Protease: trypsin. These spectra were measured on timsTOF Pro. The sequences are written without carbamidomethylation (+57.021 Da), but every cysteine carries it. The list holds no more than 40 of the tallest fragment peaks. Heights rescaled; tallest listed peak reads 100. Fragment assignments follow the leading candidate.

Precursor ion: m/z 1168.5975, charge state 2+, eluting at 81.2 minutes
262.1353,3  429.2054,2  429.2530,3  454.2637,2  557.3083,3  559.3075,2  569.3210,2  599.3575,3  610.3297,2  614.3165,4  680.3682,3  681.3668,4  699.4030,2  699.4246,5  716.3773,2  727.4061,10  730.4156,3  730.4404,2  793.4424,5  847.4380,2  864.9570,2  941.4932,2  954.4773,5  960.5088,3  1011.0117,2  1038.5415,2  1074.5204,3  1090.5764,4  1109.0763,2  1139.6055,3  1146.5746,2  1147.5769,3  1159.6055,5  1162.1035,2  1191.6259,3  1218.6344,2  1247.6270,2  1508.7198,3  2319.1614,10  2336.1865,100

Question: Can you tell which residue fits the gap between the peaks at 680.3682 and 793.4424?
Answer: The step is 113.0742; leucine or isoleucine (L/I) has residue mass 113.0841 and matches it.

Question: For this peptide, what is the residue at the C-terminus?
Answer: That is lysine (K).

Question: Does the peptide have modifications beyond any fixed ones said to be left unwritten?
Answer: No.

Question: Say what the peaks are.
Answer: {"precursor": 2336.1865, "b7": 727.4061, "precursor-H2O 2+": 1159.6055, "y7": 793.4424, "y18 2+": 954.4773, "y10": 1090.5764, "b5": 557.3083, "y14": 1508.7198, "b10": 1074.5204, "b4": 429.2530, "y6": 680.3682, "y11": 1191.6259, "y2": 262.1353, "b9-H2O": 941.4932, "y19 2+": 1011.0117}

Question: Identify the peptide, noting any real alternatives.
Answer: MLALQGITMDATPEAIAYLADK (almost certain)